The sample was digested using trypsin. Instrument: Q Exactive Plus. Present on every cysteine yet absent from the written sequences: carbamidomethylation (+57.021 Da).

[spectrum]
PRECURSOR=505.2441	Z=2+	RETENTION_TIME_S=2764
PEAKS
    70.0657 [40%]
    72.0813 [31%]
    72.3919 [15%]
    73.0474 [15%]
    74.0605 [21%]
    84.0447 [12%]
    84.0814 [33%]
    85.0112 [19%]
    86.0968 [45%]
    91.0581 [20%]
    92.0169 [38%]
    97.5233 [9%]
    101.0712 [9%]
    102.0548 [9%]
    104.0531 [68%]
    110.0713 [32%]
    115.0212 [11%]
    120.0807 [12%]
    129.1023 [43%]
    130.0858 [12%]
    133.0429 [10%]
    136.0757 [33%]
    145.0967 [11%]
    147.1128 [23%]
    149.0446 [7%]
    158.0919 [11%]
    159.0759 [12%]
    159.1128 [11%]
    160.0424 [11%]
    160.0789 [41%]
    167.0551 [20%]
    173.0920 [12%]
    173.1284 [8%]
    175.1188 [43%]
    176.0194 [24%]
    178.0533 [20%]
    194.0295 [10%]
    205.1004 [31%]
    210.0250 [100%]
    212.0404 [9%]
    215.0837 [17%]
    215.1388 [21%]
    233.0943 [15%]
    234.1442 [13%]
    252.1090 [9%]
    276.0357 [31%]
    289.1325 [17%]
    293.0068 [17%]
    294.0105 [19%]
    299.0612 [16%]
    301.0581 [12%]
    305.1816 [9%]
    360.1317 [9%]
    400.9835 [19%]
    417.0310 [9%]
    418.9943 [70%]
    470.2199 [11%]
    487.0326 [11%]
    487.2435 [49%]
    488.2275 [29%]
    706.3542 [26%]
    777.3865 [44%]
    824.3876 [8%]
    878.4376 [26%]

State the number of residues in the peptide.
9 residues.

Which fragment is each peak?
y1 +K at 147.1128, y2 +S at 234.1442, y3 +A at 305.1816, y6 +CQL at 706.3542, y7 +A at 777.3865, y8 +T at 878.4376, b2 +MT at 233.0943, y1-H2O at 129.1023, y1-NH3 at 130.0858, b2-H2O at 215.0837, a2 at 205.1004, internal ACQ at 360.1317, immonium T at 74.0605, immonium Q-NH3 at 84.0447, immonium K-NH3 at 84.0814, immonium L/I at 86.0968, immonium Q at 101.0712, immonium M at 104.0531, immonium C(cam) at 133.0429

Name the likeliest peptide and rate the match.
MTACQLASK
Chance of being right: 0.99

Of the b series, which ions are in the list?
b2.

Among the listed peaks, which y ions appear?
y1, y2, y3, y6, y7 and y8.

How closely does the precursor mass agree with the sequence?
The calculated m/z comes out at 505.2439, for an error of +0.4 ppm.

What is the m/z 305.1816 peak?
The peak at m/z 305.1816 comes from y3, that is, the last 3 residues (ASK), charge 1+.